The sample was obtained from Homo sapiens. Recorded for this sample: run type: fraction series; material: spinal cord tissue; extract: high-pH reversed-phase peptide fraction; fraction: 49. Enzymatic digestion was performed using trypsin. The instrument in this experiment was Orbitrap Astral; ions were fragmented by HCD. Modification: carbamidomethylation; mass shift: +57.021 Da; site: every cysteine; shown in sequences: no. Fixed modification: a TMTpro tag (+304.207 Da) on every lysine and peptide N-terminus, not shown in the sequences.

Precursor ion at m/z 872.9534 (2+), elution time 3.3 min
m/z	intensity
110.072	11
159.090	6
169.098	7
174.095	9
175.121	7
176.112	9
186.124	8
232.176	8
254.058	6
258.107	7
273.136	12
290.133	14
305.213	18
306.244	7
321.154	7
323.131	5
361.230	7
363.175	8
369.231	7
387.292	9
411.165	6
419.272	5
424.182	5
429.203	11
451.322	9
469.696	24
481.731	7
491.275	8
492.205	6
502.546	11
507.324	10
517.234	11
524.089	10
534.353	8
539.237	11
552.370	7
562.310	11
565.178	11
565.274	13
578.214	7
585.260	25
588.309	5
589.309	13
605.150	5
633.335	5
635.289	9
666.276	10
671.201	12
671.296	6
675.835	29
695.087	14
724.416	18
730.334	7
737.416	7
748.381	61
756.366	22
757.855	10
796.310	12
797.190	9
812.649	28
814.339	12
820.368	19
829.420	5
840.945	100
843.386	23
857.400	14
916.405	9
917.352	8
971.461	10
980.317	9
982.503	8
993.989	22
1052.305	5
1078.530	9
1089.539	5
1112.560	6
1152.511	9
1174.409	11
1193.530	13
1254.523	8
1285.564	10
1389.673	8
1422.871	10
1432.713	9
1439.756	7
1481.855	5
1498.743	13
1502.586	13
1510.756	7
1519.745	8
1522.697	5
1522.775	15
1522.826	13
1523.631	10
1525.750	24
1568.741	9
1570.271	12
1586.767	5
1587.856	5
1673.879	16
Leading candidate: QEADSWGDTK, probability 0.85; anything else, probability 0.15
Mods: only the fixed ones; Elemental formula: C63[13C]14H119N15[15N]4O26; Share of listed intensity explained: 14%; Cleavages seen: 7 of 9; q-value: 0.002; Taxon: Homo sapiens; Peptide ends: one end was not made by the enzyme; Residues whose order the peaks leave open: Q1-E2, S5-W6
Fragment annotation:
| m/z | ion |
|---|---|
| 451.322 | y1 |
| 552.370 | y2 |
| 724.416 | y4 |
| 1112.560 | y7 |
| 562.310 | b2 |
| 748.381 | b4 |
| 1078.530 | b7 |
| 1193.530 | b8 |
| 534.353 | y2-H2O |
| 159.090 | imm. W |
| 305.213 | cleaved tag |